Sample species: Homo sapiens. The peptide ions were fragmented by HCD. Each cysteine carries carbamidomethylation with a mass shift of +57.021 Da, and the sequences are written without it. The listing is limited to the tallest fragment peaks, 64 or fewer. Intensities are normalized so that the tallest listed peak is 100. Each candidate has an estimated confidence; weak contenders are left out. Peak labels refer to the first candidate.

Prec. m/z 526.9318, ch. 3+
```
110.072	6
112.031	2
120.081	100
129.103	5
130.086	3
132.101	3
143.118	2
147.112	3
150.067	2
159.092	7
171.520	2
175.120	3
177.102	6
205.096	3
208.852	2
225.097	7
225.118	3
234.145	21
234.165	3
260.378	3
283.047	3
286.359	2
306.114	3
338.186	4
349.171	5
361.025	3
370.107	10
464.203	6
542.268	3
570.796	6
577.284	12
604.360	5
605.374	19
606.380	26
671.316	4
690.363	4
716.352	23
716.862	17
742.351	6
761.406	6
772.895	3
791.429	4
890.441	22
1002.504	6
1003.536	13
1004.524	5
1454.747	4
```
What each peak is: {"y1": 147.112, "y2": 234.145, "y3": 349.171, "y4": 464.203, "y5": 577.284, "y6": 690.363, "y7": 761.406, "y8": 890.441, "y9": 1003.536, "y10²⁺": 570.796, "y13²⁺": 716.352, "b2": 205.096, "b9": 1002.504, "y1-H2O": 129.103, "y1-NH3": 130.086, "a2": 177.102, "internal SH": 225.097, "imm H": 110.072, "imm F": 120.081}
Peptide call: FGFSHLEALLDDSK
Chance of being right: 99%
Modifications: none
Formula: C72H107N17O23
Theoretical neutral mass: 1577.7726 Da
Mass error: +0.6 ppm
Matched intensity: 63%
Protein's organism: Homo sapiens
Neutral mass: 1577.774 Da
Stretches of unproven order: F3-S4